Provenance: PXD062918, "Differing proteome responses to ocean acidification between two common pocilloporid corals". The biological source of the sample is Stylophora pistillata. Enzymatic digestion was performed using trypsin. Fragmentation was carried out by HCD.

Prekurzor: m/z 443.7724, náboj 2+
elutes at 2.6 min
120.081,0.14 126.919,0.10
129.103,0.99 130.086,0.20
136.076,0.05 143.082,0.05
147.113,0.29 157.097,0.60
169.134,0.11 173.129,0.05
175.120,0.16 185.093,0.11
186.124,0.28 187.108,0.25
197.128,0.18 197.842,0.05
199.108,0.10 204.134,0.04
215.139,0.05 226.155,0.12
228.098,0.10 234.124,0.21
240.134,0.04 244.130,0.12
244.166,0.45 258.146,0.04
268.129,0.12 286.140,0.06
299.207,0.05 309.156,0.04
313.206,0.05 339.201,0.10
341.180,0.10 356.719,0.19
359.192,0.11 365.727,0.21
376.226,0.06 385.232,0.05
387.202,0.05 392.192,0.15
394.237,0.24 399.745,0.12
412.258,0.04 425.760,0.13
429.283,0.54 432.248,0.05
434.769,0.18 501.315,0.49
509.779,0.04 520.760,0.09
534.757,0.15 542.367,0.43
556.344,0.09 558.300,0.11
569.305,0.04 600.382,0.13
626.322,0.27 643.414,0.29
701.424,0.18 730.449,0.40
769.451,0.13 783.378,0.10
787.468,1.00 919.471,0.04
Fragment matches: y1 (147.113); y2 (244.166); y4 (429.283); y5 (542.367); y6 (643.414); y7 (730.449); y7++ (365.727); y8 (787.468); y8++ (394.237); b2 (157.097); b3 (244.130); y1-NH3 (130.086); y2-H2O (226.155); y4-NH3 (412.258); y6-H2O++ (313.206); y7-H2O++ (356.719); y8-H2O (769.451); y8-H2O++ (385.232); a2 (129.103); prec-H2O++ (434.769); int. GK (186.124); int. TL-H2O (197.128); int. TL (215.139); int. LGK (299.207); int. GSTL (359.192)
Suggested sequence: VGSTLGKPK
Conf.: confident
Other possibilities: none in contention
Modified residues: none
Elemental formula: C39H71N11O12
Precursor error: +2.1 ppm
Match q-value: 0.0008
Protein match: MAM and LDL-receptor class A domain-containing protein 1 (MALRD1, A0A2B4S394)
Neutral mass: 885.530 Da